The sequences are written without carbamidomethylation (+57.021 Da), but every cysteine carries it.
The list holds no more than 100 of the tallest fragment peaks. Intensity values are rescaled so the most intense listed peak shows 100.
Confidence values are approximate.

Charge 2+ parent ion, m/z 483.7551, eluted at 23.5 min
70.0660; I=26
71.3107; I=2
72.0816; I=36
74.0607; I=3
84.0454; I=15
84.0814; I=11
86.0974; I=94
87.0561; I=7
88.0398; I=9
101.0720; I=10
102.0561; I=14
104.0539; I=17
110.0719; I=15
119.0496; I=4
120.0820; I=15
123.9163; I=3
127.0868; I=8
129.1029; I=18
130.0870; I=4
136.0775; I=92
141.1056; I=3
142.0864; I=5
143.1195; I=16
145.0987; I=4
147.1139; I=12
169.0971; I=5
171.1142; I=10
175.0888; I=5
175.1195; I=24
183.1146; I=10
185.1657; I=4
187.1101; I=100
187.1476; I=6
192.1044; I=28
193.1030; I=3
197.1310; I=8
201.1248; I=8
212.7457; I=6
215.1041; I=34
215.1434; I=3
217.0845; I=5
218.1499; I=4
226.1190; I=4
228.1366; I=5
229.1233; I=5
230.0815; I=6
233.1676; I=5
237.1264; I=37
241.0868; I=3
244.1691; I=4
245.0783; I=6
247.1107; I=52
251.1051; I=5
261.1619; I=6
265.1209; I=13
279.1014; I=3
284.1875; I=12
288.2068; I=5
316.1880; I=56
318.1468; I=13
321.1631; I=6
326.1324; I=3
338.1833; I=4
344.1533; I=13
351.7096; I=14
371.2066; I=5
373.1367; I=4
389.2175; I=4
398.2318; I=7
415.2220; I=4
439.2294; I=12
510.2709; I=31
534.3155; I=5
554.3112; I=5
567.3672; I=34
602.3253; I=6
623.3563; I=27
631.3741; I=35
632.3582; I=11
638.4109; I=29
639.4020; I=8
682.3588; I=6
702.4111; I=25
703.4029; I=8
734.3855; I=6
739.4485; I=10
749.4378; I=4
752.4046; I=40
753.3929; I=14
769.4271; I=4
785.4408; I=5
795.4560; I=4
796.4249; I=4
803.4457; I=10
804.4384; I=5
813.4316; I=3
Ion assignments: y1+ +R 175.1195, y2+ +Y 338.1833, y3+ +T 439.2294, y4+ +A 510.2709, y5+ +I 623.3563, y6+ +E 752.4046, b2+ +DV 215.1041, b3+ +E 344.1533, y2-NH3+ 321.1631, y6-H2O+ 734.3855, b3-H2O+ 326.1324, a1+ 88.0398, a2+ 187.1101, internal-EIAT 415.2220, immonium V 72.0816, immonium T 74.0607, immonium E-H2O 84.0454, immonium L/I 86.0974, immonium E 102.0561, immonium Y 136.0775
Best candidate: DVEIATYR
ID confidence: very strong
Formula: C42H67N11O15
Monoisotopic mass: 965.4818 Da
Matched intensity: 42%
Cleavages seen: 6 of 7
Measured neutral mass: 965.496 Da
Peptide ends: one end was not made by the enzyme
Order not fixed by the main ion series: D1-V2

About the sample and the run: Species of origin: Homo sapiens. Urea lysis, FASP trypsin digestion; nanoLC (EASY nLC 1200, 30 cm C18, 150 min gradient) on Q Exactive HF-X, data-dependent acquisition, HCD top 60. Recorded for this sample: strain: HK-2; material: cells. The proteins underwent trypsin digestion. The fragments were produced by HCD.